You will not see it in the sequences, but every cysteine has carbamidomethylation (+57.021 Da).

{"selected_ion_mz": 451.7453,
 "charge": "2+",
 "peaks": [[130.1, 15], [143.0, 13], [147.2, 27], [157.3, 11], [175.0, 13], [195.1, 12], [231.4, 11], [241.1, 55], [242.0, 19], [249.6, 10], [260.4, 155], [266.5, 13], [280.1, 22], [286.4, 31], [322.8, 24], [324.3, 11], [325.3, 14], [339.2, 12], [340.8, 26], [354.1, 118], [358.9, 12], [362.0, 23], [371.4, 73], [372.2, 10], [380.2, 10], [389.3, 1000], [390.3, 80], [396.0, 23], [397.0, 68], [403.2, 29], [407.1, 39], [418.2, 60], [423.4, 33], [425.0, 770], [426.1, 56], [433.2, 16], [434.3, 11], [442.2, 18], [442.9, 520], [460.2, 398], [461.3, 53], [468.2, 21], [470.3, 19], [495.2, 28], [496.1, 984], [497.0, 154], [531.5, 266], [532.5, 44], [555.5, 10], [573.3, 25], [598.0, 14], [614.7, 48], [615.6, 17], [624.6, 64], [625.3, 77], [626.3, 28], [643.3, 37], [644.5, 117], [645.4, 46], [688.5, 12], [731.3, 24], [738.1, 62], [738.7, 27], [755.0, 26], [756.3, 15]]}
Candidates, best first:
1) EELAAELK: 99%
Error: +0.4 ppm; Bond coverage: 6 of 7; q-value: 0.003; Order not fixed by the main ion series: none
Matched peaks:
147.2  y1
241.1  b2-H2O
260.4  y2
354.1  b3-H2O
389.3  y3
390.3  y3 M+1
442.9  precursor-H2O(2+)
460.2  y4
461.3  y4 M+1
531.5  y5
532.5  y5 M+1
625.3  b6-H2O
626.3  b6-H2O M+1
643.3  b6
644.5  y6
645.4  y6 M+1

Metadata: Species sampled: Oryza sativa. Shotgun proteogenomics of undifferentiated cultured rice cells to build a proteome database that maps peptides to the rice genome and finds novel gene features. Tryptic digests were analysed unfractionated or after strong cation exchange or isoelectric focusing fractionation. Proteolysis was carried out with trypsin. Measured on LTQ Orbitrap. Fragment tolerance: 0.5 m/z.